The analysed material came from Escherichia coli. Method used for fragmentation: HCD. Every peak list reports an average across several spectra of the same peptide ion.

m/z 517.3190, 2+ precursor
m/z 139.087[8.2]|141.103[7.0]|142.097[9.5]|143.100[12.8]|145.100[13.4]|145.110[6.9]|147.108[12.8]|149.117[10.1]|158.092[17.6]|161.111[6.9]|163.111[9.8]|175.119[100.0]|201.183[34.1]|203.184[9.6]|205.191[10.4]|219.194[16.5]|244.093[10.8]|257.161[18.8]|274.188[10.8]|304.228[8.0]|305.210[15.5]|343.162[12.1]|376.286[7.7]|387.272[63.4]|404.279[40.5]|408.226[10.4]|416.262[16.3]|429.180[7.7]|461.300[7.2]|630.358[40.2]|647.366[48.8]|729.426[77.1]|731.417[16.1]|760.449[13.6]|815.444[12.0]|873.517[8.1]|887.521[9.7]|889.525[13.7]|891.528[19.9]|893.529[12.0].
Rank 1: [iTRAQ8plex]-VGADIVR
Confidence in the match: 99%
PTMs: an iTRAQ 8-plex tag on the N-terminus
Calculated mass: 1032.6234 Da
Share of listed intensity explained: 50%
Bonds covered: 5 of 6
Organism: Escherichia coli
Residues the ladder does not order: A3-D4
Labelled peaks:
158.092 y1-NH3
175.119 y1
244.093 int(GAD)
257.161 y2-NH3
274.188 y2
305.210 cleaved tag
376.286 a1
387.272 y3
404.279 b1
461.300 b2
630.358 y6
647.366 b4
760.449 b5